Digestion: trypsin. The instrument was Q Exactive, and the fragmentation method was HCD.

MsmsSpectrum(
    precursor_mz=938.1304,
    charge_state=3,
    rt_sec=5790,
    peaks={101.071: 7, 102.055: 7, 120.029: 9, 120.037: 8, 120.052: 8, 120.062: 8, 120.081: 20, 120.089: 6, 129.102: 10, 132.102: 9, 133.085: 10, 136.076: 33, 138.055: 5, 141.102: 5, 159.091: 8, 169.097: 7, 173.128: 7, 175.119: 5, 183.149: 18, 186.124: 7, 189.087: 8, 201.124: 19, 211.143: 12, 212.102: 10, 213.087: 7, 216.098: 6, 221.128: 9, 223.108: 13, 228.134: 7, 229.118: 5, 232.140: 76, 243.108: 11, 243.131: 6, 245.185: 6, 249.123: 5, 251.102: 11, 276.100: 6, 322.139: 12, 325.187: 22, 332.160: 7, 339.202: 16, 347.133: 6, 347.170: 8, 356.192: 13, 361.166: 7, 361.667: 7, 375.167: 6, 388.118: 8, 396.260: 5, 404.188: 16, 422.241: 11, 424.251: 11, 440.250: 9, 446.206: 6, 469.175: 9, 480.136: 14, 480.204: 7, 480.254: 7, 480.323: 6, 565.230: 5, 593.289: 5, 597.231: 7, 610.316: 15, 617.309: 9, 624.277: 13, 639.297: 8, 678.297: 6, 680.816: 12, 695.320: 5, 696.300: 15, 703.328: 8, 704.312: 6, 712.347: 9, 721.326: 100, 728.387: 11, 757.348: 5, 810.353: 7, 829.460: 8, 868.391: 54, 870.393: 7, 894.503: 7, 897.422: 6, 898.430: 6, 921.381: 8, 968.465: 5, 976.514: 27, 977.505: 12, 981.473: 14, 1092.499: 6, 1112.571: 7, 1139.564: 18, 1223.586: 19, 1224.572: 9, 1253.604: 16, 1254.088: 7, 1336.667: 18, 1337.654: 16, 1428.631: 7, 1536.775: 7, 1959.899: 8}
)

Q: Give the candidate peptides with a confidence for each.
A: SYAM(ox)QVNQPLQTVLNQLFPGYGN(deam)GR (high, 99%)

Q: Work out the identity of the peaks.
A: 101.071 = imm(Q); 120.081 = imm(F); 136.076 = imm(Y); 173.128 = internal-TV-CO; 175.119 = y1; 183.149 = internal-PL-CO; 201.124 = internal-TV; 211.143 = internal-PL; 223.108 = a2; 228.134 = internal-QV; 232.140 = y2; 243.108 = internal-NQ; 251.102 = b2; 276.100 = internal-M(ox)Q; 322.139 = b3; 339.202 = internal-QPL; 347.170 = y3; 356.192 = internal-LNQ; 361.166 = y7^2; 375.167 = internal-M(ox)QV; 404.188 = y4; 440.250 = internal-PLQT; 446.206 = internal-AM(ox)QV; 469.175 = b4; 597.231 = b5; 624.277 = y6; 678.297 = b6-H2O; 696.300 = b6; 721.326 = y7; 810.353 = b7; 868.391 = y8; 921.381 = b8-NH3; 981.473 = y9; 1092.499 = y10-NH3; 1223.586 = y11; 1336.667 = y12; 1536.775 = y14

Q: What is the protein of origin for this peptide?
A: E3 ubiquitin-protein ligase UHRF1 (UHRF1, Q96T88), residues 769 to 793.